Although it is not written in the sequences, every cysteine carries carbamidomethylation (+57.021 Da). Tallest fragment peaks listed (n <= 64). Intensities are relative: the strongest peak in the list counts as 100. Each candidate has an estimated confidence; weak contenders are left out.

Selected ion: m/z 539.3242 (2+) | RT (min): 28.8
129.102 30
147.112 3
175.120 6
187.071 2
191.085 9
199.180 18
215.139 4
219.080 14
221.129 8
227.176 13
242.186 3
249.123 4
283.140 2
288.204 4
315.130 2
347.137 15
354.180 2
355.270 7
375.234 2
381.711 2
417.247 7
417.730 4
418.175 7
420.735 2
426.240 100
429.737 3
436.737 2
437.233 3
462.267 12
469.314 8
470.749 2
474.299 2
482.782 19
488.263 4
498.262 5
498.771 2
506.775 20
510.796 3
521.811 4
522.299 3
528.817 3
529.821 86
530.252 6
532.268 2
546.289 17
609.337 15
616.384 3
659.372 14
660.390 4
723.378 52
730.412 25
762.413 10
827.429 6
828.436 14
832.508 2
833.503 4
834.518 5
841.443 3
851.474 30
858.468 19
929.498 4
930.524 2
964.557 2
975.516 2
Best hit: LLKNFSSLR, 99%
Formula: C49H84N14O13
Matched intensity: 43%
Backbone bonds with an ion: 8 of 8
Precursor neutral mass: 1076.634 Da
Order not fixed by the main ion series: none
Fragment assignments: y1 175.120, y2 288.204, y3 375.234, y4 462.267, y5 609.337, y6 723.378, y7 851.474, y7^2+ 426.240, y8 964.557, y8^2+ 482.782, b2 227.176, b3 355.270, b4 469.314, b5 616.384, y7-NH3^2+ 417.730, a2 199.180, LK internal 242.186

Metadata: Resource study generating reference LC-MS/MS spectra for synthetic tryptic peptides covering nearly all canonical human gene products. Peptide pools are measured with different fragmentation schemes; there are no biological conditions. Which fragmentation method? HCD. The sample consists of synthetic peptides.